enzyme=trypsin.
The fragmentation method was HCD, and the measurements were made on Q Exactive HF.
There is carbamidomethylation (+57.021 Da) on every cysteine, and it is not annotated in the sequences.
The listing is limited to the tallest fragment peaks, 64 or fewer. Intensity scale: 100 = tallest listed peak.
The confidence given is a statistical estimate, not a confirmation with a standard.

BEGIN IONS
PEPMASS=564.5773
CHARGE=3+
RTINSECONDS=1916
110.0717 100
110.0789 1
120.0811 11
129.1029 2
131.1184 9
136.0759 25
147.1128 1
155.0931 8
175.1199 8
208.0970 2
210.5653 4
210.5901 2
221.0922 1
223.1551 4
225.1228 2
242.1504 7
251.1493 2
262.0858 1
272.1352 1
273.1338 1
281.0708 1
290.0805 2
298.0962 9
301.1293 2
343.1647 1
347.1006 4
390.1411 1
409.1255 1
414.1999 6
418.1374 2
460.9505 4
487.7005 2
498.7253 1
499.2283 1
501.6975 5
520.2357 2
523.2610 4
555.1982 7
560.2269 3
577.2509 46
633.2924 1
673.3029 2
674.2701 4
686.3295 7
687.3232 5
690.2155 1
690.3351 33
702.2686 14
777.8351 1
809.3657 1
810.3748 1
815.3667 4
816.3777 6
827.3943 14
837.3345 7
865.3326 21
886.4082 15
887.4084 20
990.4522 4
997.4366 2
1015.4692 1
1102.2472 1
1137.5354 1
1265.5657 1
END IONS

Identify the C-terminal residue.
R = arginine.

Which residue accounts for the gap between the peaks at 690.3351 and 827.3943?
Gap 137.0592: histidine (H), residue mass 137.0589.

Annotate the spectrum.
* 175.1199 = y1
* 520.2357 = y4
* 577.2509 = y5
* 690.3351 = y6
* 827.3943 = y7
* 414.1999 = y7^2
* 990.4522 = y8
* 1137.5354 = y9
* 1265.5657 = y11
* 633.2924 = y11^2
* 777.8351 = y13^2
* 298.0962 = b2
* 555.1982 = b5
* 702.2686 = b6
* 865.3326 = b7
* 501.6975 = b8^2
* 272.1352 = y2-NH3
* 560.2269 = y5-NH3
* 673.3029 = y6-NH3
* 810.3748 = y7-NH3
* 409.1255 = b3-H2O
* 674.2701 = a6
* 837.3345 = a7
* 223.1551 = internal-HL-CO
* 251.1493 = internal-HL
* 262.0858 = internal-CE-CO
* 273.1338 = internal-YH-CO
* 290.0805 = internal-CE
* 301.1293 = internal-YH
* 347.1006 = internal-CEG
* 418.1374 = internal-CEGA
* 110.0717 = Imm-H
* 120.0811 = Imm-F
* 136.0759 = Imm-Y

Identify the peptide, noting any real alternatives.
HCEGAFYHLGCANR (very strong)